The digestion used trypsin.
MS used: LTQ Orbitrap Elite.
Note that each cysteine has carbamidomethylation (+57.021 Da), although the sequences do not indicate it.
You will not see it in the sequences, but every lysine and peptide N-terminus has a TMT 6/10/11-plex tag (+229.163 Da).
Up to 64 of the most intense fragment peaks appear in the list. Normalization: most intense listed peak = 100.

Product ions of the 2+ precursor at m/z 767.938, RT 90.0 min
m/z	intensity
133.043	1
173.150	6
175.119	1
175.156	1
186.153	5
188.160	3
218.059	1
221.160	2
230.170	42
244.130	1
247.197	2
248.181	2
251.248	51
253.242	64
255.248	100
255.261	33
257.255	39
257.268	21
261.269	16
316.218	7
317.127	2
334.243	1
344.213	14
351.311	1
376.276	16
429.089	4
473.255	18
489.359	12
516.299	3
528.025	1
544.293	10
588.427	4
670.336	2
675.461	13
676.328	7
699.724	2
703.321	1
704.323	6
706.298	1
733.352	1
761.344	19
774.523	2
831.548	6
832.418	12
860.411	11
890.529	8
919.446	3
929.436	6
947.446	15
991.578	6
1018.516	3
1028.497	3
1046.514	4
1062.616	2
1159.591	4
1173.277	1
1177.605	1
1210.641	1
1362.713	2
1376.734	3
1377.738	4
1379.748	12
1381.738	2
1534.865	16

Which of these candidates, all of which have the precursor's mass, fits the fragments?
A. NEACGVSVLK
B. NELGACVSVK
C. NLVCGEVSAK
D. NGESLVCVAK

Best fit: A

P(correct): 99%
Peak labels:
230.17	intact tag
761.34	b5
473.26	b2
376.28	y1
1534.87	prec
947.45	b7
344.21	b1
675.46	y4
832.42	a6
489.36	y2
860.41	b6
544.29	b3
316.22	a1
676.33	a4
704.32	b4
929.44	b7-H2O
991.58	y7
831.55	y6
1046.51	b8
588.43	y3
1159.59	b9
516.30	a3
919.45	a7
1018.52	a8
1028.50	b8-H2O
1062.62	y8
774.52	y5
317.13	int CGV
133.04	imm. C(cam)
733.35	a5
244.13	int GVS